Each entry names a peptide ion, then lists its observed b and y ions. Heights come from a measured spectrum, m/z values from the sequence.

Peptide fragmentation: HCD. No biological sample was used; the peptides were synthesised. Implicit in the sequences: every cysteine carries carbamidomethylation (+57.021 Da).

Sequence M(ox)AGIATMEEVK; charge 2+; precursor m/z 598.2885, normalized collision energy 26
m=147.113;h=9 "y1"
m=219.080;h=69 "b2"
m=246.181;h=10 "y2"
m=276.101;h=28 "b3"
m=375.224;h=4 "y3"
m=389.185;h=25 "b4"
m=404.199;h=1 "y7^2+"
m=460.222;h=8 "b5"
m=460.742;h=1 "y8^2+"
m=489.252;h=1 "y9^2+"
m=504.266;h=6 "y4"
m=561.270;h=2 "b6"
m=635.307;h=10 "y5"
m=692.311;h=1 "b7"
m=736.355;h=33 "y6"
m=807.392;h=100 "y7"
m=821.353;h=1 "b8"
m=920.476;h=19 "y8"
m=950.396;h=3 "b9"
m=977.497;h=66 "y9"
m=1048.534;h=12 "y10"

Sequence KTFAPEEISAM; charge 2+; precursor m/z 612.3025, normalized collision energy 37
m=150.058;h=100 "y1"
m=221.095;h=54 "y2"
m=230.150;h=8 "b2"
m=402.200;h=57 "b7^2+"
m=448.255;h=32 "b4"
m=674.351;h=22 "b6"
m=803.393;h=62 "b7"
m=916.477;h=10 "b8"
m=1003.509;h=9 "b9"

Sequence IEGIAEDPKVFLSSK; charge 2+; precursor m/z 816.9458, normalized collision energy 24
m=147.113;h=31 "y1"
m=234.145;h=45 "y2"
m=243.134;h=52 "b2"
m=300.155;h=64 "b3"
m=321.177;h=19 "y3"
m=413.239;h=30 "b4"
m=581.329;h=13 "y5"
m=610.830;h=21 "y11^2+"
m=667.372;h=11 "y12^2+"
m=695.882;h=88 "y13^2+"
m=728.346;h=68 "b7"
m=760.404;h=44 "y14^2+"
m=905.545;h=100 "y8"
m=1020.572;h=22 "y9"
m=1149.615;h=26 "y10"
m=1220.652;h=70 "y11"
m=1312.715;h=7 "b12"
m=1390.758;h=27 "y13"

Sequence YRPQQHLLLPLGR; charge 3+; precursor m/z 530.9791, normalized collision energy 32
m=175.119;h=17 "y1"
m=221.642;h=8 "y4^2+"
m=232.140;h=3 "y2"
m=278.184;h=2 "y5^2+"
m=320.172;h=10 "b2"
m=337.174;h=3 "b5^2+"
m=345.224;h=4 "y3"
m=405.704;h=95 "b6^2+"
m=442.277;h=94 "y4"
m=459.798;h=5 "y8^2+"
m=462.246;h=81 "b7^2+"
m=518.788;h=42 "b8^2+"
m=545.283;h=10 "b4"
m=555.361;h=58 "y5"
m=575.330;h=14 "b9^2+"
m=636.383;h=9 "y11^2+"
m=668.445;h=100 "y6"
m=673.342;h=43 "b5"
m=781.529;h=38 "y7"
m=810.401;h=39 "b6"
m=918.588;h=5 "y8"
m=923.485;h=5 "b7"
m=1036.569;h=2 "b8"
m=1149.653;h=3 "b9"